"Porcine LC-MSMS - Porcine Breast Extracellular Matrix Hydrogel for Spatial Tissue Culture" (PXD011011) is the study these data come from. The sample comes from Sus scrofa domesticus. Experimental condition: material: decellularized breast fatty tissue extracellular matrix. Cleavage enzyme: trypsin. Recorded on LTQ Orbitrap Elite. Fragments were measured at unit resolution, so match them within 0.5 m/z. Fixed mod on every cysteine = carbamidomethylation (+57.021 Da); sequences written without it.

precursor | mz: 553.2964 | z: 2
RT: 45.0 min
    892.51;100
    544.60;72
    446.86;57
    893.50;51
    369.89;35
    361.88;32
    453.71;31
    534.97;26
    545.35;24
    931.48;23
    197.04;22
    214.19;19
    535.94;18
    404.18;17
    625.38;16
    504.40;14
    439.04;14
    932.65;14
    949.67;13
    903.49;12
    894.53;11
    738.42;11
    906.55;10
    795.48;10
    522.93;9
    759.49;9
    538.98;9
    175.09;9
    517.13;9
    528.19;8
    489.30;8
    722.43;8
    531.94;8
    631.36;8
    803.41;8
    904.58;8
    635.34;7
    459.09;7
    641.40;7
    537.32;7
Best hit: GRPGPP[Oxidation]GPAGAR (possible); or GRP[Oxidation]GPPGPAGAR (unlikely); or GRPGP[Oxidation]PGPAGAR (unlikely)
Precursor neutral mass: 1104.578 Da
Interpreted peaks (first sequence): 175.09 [y1+], 197.04 [b2-NH3+], 214.19 [b2+], 369.89 [y8++], 446.86 [y10++], 528.19 [y6+], 544.60 [precursor-H2O++], 635.34 [b7+], 641.40 [y7+], 738.42 [y8+], 795.48 [y9+], 803.41 [b9+], 892.51 [y10+], 893.50 [y10+ iso1], 903.49 [a11+], 931.48 [b11+], 932.65 [b11+ iso1]